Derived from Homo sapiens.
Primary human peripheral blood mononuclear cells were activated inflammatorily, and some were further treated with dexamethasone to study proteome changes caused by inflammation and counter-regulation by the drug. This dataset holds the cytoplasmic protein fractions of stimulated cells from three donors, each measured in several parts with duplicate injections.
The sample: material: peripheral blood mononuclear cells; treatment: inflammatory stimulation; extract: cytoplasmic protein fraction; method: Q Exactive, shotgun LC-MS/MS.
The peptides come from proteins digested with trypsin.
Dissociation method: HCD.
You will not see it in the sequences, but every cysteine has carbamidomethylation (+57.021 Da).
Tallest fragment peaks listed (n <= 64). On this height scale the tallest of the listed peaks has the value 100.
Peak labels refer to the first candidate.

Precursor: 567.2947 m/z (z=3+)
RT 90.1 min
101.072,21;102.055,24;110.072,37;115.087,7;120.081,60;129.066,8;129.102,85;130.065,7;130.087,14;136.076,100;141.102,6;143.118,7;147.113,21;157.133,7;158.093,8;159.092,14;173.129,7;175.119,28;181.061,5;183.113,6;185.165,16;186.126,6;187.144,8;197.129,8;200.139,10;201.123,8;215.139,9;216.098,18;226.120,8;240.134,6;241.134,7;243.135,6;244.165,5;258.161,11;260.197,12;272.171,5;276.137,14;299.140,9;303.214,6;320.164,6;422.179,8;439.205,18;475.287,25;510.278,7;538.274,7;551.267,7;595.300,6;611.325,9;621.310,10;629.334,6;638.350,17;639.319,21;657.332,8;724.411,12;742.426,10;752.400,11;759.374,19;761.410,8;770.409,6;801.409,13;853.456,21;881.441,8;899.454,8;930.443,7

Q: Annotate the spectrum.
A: {"136.076": "immonium Y", "129.102": "y1-18", "475.287": "y4", "102.055": "a1", "147.113": "y1", "639.319": "b6-18", "101.072": "immonium Q", "439.205": "b4-18", "216.098": "a2", "638.350": "y5", "130.087": "y1-17", "801.409": "y6", "260.197": "y2", "752.400": "b7-18", "899.454": "b8", "657.332": "b6", "881.441": "b8-18", "930.443": "y7", "538.274": "b5-18", "320.164": "b6-18^2", "770.409": "b7", "629.334": "a6"}

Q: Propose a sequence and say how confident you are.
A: ENGRVTIEYYSQLK, 0.99

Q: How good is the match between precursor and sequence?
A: The calculated m/z comes out at 567.2932, for an error of +2.7 ppm.

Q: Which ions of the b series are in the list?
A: b6, b7 and b8.

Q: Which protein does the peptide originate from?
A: 4-trimethylaminobutyraldehyde dehydrogenase (ALDH9A1, P49189), residues 468 to 481.